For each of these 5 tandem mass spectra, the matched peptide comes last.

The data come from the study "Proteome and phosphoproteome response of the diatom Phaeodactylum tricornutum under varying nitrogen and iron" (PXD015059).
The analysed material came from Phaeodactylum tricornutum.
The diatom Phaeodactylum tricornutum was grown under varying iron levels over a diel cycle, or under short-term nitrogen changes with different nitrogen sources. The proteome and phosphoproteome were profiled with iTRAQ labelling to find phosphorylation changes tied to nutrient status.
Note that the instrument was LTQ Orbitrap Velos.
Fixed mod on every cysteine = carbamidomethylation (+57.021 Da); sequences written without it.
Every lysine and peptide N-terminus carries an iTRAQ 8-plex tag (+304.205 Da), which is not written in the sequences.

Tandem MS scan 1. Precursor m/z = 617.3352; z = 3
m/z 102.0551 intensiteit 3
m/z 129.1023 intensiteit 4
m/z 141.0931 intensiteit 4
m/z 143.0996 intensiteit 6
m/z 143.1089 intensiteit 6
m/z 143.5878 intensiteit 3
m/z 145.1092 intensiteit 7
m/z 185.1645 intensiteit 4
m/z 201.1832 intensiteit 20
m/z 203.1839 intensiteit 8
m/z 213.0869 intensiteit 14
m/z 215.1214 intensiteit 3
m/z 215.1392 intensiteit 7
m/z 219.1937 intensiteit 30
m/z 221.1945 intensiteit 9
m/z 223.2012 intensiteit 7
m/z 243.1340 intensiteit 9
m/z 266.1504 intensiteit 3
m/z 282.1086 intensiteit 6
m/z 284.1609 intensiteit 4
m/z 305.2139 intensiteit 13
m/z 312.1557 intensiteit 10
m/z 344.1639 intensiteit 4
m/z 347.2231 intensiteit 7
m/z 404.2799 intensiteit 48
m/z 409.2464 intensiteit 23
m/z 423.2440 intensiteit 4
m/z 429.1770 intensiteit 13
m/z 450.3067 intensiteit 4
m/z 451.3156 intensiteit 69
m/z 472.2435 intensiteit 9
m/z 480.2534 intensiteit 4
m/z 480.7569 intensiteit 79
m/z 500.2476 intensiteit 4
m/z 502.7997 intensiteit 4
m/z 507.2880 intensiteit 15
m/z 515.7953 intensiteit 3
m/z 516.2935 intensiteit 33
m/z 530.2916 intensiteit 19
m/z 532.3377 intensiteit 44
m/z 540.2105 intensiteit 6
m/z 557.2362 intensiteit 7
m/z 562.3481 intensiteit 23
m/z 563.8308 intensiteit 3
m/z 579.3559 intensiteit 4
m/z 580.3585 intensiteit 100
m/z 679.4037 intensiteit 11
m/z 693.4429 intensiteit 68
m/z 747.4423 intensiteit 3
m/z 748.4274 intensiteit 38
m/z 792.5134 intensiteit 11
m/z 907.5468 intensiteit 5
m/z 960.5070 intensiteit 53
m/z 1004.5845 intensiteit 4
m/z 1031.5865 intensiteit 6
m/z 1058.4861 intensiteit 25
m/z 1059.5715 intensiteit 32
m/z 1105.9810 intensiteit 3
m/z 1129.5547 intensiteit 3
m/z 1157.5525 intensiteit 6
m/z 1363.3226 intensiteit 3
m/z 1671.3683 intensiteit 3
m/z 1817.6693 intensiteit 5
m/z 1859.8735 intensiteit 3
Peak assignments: y1 +K = 451.32, y2 +E = 580.36, y3 +L = 693.44, y3^2+ = 347.22, y4 +V = 792.51, y5 +D = 907.55, y6 +P = 1004.58, y6^2+ = 502.80, b1 +V = 404.28, b2 +Q = 532.34, b3 +F = 679.40, b6 +S[Phospho]PD = 1058.49, b7 +V = 1157.55, y2-18 = 562.35, b4-98 = 748.43, b6-98 = 960.51, b7-98 = 1059.57, a7 = 1129.55, int(PD) = 213.09, int(LE-28) = 215.14, int(LE) = 243.13, int(PDV) = 312.16, immonium E = 102.06, whole tag = 305.21
Candidate peptides:
#1 VQFS[Phospho]PDVLEK (99%)

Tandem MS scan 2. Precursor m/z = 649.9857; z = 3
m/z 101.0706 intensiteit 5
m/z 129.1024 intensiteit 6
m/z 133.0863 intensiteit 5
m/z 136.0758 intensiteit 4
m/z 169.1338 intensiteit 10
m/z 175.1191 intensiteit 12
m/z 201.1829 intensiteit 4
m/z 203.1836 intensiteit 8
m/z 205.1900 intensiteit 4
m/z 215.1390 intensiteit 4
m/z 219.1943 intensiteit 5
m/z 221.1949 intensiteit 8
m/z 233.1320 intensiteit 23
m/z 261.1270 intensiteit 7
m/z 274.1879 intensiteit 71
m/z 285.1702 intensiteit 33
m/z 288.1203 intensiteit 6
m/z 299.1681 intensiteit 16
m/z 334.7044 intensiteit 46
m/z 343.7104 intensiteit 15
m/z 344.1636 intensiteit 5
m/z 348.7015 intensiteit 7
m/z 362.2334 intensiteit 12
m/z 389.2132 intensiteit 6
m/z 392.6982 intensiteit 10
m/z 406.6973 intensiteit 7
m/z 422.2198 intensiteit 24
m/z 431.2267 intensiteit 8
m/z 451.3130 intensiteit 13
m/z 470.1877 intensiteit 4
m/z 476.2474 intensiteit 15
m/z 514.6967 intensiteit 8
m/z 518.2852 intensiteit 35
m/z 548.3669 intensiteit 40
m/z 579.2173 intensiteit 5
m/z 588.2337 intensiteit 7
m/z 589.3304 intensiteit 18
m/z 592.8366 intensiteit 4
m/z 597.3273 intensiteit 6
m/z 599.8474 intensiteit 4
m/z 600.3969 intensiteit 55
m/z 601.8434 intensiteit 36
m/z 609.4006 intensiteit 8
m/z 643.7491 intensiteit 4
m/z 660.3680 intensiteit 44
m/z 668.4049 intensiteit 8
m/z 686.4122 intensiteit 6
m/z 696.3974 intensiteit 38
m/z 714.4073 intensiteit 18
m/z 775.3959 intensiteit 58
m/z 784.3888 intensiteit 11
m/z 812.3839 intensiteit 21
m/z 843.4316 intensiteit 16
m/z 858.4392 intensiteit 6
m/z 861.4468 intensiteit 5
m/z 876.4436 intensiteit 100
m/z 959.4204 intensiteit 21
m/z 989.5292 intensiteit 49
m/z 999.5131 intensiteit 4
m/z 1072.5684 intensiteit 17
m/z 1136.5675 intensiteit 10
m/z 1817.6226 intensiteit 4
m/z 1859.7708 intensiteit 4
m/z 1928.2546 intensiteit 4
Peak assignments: y1 +R = 175.12, y2 +V = 274.19, y3 +D = 389.21, y4 +S = 476.25, y5 +L = 589.33, y6 +A = 660.37, y7 +D = 775.40, y8 +T = 876.44, y9 +I = 989.53, y10 +M[Oxidation] = 1136.57, b1 +G = 362.23, b5 = 812.38, b6 +M[Oxidation] = 959.42, y8-18 = 858.44, y10-64 = 1072.57, b3-98 = 518.29, b5-98 = 714.41, b6-98 = 861.45, a5 = 784.39, int(IT) = 215.14, int(M[Oxidation]I-28) = 233.13, int(M[Oxidation]I) = 261.13, int(TDA) = 288.12, int(PVM[Oxidation]) = 344.16
Candidate peptides:
#1 GSS[Phospho]PVM[Oxidation]ITDALSDVR (85%)
#2 GS[Phospho]SPVM[Oxidation]ITDALSDVR (15%)
These differ only in where the modification sits.

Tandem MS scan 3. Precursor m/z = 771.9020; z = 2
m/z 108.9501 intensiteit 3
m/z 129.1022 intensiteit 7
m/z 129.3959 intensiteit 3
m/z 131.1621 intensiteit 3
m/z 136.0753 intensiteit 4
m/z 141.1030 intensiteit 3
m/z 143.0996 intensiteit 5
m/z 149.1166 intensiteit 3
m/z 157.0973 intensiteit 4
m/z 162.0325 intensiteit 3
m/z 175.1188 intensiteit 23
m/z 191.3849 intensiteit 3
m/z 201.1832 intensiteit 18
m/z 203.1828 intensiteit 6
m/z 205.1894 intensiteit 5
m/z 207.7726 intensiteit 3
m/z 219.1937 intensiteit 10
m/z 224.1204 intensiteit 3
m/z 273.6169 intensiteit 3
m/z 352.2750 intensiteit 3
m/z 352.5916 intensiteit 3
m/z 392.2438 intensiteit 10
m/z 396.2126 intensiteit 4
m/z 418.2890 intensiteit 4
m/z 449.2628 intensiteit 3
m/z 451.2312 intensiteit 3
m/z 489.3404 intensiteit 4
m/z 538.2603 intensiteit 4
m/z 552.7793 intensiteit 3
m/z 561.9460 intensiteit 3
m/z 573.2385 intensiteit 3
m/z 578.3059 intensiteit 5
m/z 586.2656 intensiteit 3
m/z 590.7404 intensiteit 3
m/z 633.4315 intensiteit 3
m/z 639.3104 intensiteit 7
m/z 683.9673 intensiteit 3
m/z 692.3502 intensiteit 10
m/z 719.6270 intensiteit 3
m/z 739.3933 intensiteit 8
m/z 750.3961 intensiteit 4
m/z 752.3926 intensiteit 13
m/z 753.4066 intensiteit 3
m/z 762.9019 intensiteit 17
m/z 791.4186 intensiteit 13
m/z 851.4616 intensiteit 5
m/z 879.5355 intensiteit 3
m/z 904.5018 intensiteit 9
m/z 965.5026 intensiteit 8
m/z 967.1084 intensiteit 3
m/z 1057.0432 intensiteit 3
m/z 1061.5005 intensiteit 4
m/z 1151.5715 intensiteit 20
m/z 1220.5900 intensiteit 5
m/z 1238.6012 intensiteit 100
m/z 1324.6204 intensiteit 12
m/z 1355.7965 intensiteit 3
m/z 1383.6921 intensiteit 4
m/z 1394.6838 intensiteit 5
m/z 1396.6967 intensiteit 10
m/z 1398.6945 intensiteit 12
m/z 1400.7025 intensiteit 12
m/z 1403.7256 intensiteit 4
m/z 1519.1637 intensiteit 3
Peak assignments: y1 +R = 175.12, y3 +FE = 451.23, y4 +S = 538.26, y5 +T = 639.31, y6 +L = 752.39, y7 +V = 851.46, y8 +N = 965.50, y10 +GE = 1151.57, b1 +S = 392.24, b2 +G = 449.26, b3 +E = 578.31, b4 +N = 692.35, b5 +V = 791.42, b6 +L = 904.50, prec-18^2+ = 762.90, y6 M+1 = 753.41
Candidate peptides:
#1 SGENVLTSFER (99%)

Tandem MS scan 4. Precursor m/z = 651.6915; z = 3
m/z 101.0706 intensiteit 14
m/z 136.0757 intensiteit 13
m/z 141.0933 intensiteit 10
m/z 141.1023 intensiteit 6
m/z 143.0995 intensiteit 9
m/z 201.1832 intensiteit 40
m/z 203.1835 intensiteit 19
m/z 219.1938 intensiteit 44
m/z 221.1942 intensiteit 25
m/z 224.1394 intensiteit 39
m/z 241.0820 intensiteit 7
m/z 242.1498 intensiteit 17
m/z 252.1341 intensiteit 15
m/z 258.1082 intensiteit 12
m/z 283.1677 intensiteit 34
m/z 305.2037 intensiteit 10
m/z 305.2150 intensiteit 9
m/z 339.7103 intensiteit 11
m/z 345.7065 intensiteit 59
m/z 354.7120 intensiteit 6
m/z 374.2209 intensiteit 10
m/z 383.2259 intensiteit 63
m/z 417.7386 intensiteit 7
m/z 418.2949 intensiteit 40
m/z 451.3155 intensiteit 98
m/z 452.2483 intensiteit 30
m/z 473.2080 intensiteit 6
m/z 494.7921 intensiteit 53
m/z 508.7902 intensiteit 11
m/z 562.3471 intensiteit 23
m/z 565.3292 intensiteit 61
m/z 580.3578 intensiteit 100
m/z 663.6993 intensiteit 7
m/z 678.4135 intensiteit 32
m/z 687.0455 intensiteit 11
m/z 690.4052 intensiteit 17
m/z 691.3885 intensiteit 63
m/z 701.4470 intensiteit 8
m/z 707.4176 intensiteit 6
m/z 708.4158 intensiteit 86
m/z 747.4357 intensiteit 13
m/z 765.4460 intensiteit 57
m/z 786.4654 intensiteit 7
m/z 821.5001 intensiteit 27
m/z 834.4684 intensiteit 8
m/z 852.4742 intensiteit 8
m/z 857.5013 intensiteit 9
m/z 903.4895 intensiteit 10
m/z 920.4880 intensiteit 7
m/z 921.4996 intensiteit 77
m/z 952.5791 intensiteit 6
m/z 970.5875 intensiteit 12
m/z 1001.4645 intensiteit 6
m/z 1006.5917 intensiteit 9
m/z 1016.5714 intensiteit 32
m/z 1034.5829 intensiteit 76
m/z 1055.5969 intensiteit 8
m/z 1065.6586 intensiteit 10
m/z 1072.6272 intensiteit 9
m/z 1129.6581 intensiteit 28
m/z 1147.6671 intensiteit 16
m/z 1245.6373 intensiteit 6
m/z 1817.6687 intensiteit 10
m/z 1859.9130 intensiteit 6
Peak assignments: y1 +K = 451.32, y2 +E = 580.36, y3 +Q = 708.42, y3^2+ = 354.71, y4 +L = 821.50, b1 +I = 418.29, b2 +M[Oxidation] = 565.33, b3 +I = 678.41, b4 +S = 765.45, b5 +S = 852.47, b8 +S[Phospho]LL = 1245.64, y2-18 = 562.35, y3-18 = 690.41, y3-17 = 691.39, y3-18^2+ = 345.71, b4-64 = 701.45, b4-18 = 747.44, b5-18 = 834.47, b6-98 = 921.50, b6-18 = 1001.46, b7-98 = 1034.58, b8-98 = 1147.67, int(LQ) = 242.15, int(QE) = 258.11, immonium Q = 101.07, whole tag = 305.22
Candidate peptides:
#1 IM[Oxidation]ISSS[Phospho]LLQEK (85%)
#2 IM[Oxidation]ISS[Phospho]SLLQEK (10%)
These differ only in where the modification sits.

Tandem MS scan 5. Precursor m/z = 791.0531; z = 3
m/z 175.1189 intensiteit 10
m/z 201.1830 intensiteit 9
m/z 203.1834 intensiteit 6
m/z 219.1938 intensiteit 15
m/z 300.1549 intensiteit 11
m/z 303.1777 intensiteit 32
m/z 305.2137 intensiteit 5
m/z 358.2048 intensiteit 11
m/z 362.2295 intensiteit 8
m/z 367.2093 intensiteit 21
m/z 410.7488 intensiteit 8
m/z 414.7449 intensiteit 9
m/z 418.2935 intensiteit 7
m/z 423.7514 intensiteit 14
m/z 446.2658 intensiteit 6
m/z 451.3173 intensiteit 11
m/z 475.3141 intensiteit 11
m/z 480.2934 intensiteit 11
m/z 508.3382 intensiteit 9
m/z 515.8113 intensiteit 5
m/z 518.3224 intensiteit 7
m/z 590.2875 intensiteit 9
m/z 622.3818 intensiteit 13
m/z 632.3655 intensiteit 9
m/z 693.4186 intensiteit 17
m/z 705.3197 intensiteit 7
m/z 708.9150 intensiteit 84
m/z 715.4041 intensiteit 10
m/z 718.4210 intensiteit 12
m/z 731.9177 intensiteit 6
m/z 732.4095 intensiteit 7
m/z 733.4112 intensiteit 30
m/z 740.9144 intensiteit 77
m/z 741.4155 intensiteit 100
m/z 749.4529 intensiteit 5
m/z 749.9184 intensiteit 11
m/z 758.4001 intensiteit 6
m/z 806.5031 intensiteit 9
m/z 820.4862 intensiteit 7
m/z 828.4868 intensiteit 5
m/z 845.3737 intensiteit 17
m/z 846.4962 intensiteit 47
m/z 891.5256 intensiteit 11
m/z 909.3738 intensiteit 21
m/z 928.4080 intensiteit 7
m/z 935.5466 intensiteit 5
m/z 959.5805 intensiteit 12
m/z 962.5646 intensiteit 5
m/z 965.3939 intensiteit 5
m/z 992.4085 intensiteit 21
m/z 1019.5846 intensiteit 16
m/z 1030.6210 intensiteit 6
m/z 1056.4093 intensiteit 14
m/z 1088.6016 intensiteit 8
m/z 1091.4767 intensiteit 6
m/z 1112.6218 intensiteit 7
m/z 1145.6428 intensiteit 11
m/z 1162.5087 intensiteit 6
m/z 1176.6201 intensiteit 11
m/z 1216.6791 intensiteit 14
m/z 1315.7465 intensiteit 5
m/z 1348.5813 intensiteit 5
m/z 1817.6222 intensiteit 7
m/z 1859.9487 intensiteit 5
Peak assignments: y1 +R = 175.12, y2 +Q = 303.18, y5 +TAD = 590.29, y6 +D = 705.32, y8 +GM[Oxidation] = 909.37, y9 +M[Oxidation] = 1056.41, b2 +NV = 518.32, b3 +N = 632.37, b4 +T = 733.41, b5 +I = 846.50, b6 +L = 959.58, b7 +A = 1030.62, b8 +D = 1145.64, b9 +A = 1216.68, b10 +V = 1315.75, y8-64 = 845.37, y9-64 = 992.41, y10-64 = 1091.48, y11-64 = 1162.51, y13-64 = 1348.58, b4-18 = 715.40, b5-18 = 828.49, int(LAD) = 300.15, whole tag = 305.21
Candidate peptides:
#1 NVNTILADAVM[Oxidation]GM[Oxidation]DTADQR (99%)